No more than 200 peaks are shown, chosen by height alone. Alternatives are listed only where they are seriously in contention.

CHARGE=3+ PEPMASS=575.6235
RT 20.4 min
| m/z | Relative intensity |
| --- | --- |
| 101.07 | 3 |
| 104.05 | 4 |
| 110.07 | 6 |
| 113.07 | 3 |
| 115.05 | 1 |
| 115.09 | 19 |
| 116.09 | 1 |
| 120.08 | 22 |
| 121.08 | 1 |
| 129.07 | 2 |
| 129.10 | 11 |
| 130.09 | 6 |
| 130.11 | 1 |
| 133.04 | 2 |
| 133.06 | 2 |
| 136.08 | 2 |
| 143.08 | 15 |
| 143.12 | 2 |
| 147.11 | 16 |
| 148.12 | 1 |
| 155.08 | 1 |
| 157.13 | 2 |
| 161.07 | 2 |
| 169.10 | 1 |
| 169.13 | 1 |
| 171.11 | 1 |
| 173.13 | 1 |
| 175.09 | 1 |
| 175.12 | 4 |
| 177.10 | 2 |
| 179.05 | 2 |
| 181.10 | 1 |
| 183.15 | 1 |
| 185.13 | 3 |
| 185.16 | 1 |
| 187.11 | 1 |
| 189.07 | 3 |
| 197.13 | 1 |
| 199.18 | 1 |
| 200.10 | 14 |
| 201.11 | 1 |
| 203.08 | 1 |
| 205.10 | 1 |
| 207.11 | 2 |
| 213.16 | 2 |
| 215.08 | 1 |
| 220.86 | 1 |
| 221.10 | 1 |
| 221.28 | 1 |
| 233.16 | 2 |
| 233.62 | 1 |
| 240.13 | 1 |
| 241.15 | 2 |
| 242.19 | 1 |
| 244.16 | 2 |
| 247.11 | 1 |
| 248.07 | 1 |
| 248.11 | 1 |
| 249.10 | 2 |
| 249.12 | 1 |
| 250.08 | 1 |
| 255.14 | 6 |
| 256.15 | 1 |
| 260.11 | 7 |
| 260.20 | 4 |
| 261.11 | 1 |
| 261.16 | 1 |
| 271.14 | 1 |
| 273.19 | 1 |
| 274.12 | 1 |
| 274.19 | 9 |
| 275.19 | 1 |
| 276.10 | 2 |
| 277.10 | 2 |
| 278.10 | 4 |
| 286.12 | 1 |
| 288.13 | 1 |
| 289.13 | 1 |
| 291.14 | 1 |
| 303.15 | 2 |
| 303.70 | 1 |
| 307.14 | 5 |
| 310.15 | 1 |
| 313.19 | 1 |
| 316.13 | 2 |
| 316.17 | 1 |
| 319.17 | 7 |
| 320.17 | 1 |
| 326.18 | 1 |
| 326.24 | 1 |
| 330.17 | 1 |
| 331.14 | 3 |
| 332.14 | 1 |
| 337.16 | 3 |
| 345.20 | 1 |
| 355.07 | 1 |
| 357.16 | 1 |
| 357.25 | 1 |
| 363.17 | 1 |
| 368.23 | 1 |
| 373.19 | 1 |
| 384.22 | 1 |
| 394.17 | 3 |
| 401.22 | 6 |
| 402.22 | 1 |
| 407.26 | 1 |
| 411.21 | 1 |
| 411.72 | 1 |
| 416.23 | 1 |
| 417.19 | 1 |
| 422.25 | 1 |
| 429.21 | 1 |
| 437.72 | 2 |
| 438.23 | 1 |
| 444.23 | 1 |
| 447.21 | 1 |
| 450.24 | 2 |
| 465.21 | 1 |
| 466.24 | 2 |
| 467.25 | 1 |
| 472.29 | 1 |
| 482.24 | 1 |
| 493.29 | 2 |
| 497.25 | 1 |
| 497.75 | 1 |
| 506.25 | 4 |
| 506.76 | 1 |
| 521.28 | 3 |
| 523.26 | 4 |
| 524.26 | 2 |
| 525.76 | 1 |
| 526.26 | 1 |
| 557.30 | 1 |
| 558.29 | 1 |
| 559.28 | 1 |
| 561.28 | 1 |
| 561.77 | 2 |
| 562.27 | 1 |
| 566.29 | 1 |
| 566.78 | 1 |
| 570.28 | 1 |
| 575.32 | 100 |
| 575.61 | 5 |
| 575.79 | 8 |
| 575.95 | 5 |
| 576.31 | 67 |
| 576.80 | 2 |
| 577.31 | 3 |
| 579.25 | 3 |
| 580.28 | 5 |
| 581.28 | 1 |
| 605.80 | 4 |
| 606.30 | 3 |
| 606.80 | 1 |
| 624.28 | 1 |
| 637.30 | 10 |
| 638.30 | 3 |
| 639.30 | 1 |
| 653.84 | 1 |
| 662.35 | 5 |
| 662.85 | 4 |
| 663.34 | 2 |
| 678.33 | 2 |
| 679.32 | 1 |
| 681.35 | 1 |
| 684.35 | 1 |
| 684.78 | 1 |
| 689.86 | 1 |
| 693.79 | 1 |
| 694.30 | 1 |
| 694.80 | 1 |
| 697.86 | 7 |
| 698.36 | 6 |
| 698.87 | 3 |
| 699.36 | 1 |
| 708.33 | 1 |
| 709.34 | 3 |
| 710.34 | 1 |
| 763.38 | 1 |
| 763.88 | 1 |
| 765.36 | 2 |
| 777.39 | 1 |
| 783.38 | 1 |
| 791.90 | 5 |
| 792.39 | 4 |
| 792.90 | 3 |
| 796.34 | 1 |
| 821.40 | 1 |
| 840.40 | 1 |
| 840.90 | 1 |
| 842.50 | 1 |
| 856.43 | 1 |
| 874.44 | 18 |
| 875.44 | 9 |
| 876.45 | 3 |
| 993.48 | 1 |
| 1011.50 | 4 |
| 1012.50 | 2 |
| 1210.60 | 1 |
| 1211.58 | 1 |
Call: AAGMALAQHPVVNASC[Carbamidomethyl]K
Reliability: secure, 99%
Other candidates: none
Chemical formula: C72H121N23O22S2; Mass error: -0.7 ppm; Intensity explained: 39%; Cleavages seen: 15 of 16; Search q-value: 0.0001; Neutral mass: 1723.849 Da; Order not fixed by the main ion series: none
Explained peaks:
- 147.11: y1
- 307.14: y2
- 394.17: y3
- 465.21: y4
- 579.25: y5
- 678.33: y6
- 777.39: y7
- 874.44: y8
- 437.72: y8++
- 1011.50: y9
- 506.25: y9++
- 570.28: y10++
- 1210.60: y11
- 605.80: y11++
- 662.35: y12++
- 697.86: y13++
- 763.38: y14++
- 791.90: y15++
- 143.08: b2
- 200.10: b3
- 331.14: b4
- 129.10: y1-H2O
- 130.09: y1-NH3
- 289.13: y2-H2O
- 856.43: y8-H2O
- 429.21: y8-NH3++
- 993.48: y9-H2O
- 561.28: y10-H2O++
- 561.77: y10-NH3++
- 783.38: y15-NH3++
- 497.25: b6-H2O
- 115.09: a2
- 303.15: a4
- 129.07: internal AG
- 157.13: internal AL-CO
- 161.07: internal GM-CO
- 169.13: internal PV-CO
- 175.09: internal MA-CO
- 185.13: internal AL
- 189.07: internal GM
- 197.13: internal PV
- 203.08: internal MA
- 248.07: internal SC[Carbamidomethyl]
- 260.11: internal AGM
- 313.19: internal LAQ
- 316.17: internal MAL
- 337.16: internal AQH
- 373.19: internal GMAL
- 384.22: internal ALAQ
- 450.24: internal LAQH
- 101.07: imm Q
- 104.05: imm M
- 110.07: imm H
- 133.04: imm C(cam)
- 116.09: a2 iso1
- 130.11: y1-H2O iso1
- 148.12: y1 iso1
- 201.11: b3 iso1
- 261.11: internal AGM iso1
- 332.14: b4 iso1
- 438.23: y8++ iso1
- 506.76: y9++ iso1
- 606.30: y11++ iso1
- 606.80: y11++ iso2
- 662.85: y12++ iso1
- 663.34: y12++ iso2
- 698.36: y13++ iso1
- 698.87: y13++ iso2
- 763.88: y14++ iso1
- 792.39: y15++ iso1
- 792.90: y15++ iso2
- 875.44: y8 iso1
- 876.45: y8 iso2
- 1012.50: y9 iso1

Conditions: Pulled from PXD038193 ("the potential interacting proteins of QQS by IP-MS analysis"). Source organism: Arabidopsis thaliana. The sample: material: anthers; time: flower stage 12-15; genotype: wild type; extract: anti-FLAG immunoprecipitation. Proteins were subjected to digestion with trypsin. For these measurements the instrument was LTQ and fragmentation was done by HCD.